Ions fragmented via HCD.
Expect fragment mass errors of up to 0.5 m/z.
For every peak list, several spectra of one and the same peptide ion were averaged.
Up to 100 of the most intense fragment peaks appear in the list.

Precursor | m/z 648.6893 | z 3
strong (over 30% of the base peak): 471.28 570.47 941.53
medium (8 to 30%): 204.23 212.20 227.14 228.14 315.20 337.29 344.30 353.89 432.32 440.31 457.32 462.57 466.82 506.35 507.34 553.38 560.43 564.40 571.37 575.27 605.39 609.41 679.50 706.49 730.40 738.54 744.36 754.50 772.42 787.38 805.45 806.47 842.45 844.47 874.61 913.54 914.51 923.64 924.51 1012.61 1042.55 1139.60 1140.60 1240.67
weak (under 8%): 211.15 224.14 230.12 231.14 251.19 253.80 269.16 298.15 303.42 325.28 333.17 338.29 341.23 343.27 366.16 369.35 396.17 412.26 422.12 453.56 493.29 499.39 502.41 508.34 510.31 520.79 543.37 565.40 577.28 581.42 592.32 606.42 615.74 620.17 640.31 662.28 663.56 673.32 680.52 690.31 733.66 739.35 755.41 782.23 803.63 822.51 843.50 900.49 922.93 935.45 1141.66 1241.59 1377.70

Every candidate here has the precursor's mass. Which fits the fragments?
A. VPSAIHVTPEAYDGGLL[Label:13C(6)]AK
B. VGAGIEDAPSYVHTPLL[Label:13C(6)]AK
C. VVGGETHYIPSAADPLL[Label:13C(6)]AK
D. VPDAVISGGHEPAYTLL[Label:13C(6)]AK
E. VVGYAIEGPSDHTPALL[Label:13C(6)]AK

A, peptide VPSAIHVTPEAYDGGLL[Label:13C(6)]AK. Totals of matched b and y ions: 19 for A, 3 for B, 12 for C, 8 for D and 5 for E.

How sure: very high
Peak labels: 570.47 y11++, 1139.60 y11, 679.50 y7, 913.54 y9, 457.32 y9++, 564.40 y6, 605.39 b6, 842.45 y8, 337.29 y3, 874.61 y17++, 440.31 a5, 1140.60 y11 iso1, 432.32 y4-H2O, 805.45 b8, 1042.55 y10, 1240.67 y12, 914.51 y9 iso1, 680.52 y7 iso1, 1241.59 y12 iso1, 565.40 y6 iso1, 922.93 y18++, 843.50 y8 iso1